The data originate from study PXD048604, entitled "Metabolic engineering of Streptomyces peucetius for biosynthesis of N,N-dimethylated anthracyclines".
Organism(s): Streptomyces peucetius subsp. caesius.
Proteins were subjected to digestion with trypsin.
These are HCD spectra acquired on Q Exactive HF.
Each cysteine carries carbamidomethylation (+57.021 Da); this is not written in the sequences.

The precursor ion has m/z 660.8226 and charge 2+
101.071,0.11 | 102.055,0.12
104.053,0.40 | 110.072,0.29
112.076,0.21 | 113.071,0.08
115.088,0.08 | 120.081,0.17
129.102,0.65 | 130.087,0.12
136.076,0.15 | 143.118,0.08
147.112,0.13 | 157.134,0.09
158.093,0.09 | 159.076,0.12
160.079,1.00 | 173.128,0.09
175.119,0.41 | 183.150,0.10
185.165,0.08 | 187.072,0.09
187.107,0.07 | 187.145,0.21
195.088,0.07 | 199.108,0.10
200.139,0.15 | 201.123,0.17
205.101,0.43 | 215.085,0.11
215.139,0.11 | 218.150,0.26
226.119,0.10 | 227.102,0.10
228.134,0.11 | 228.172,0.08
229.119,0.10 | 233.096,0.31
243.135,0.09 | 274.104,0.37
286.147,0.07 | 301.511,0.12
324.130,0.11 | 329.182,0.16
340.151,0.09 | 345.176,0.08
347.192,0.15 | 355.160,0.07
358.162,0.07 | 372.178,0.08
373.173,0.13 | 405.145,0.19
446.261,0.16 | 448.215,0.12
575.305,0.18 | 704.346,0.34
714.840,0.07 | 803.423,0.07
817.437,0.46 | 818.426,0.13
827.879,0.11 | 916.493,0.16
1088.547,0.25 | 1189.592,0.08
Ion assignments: y1 147.112, y2 218.150, y3 347.192, y4 446.261, y5 575.305, y6 704.346, y7 817.437, y8 916.493, y10 1088.547, y11 1189.592, b2 233.096, b4 405.145, y1-H2O 129.102, y1-NH3 130.087, y2-H2O 200.139, y2-NH3 201.123, y3-H2O 329.182, b2-H2O 215.085, a2 205.101, int. TGD 274.104, int. EEV-H2O 340.151, int. EEV 358.162, int. IEE 372.178, int. TGDV 373.173, immonium E 102.055, immonium M 104.053
Proposed peptide: MTGDVIEEVEAK
Confidence: confident, 99%
Next best: nothing close
Monoisotopic mass: 1319.6279 Da
Precursor mass error: +2.1 ppm
Explained intensity: 52%
Bonds covered: 10 of 11
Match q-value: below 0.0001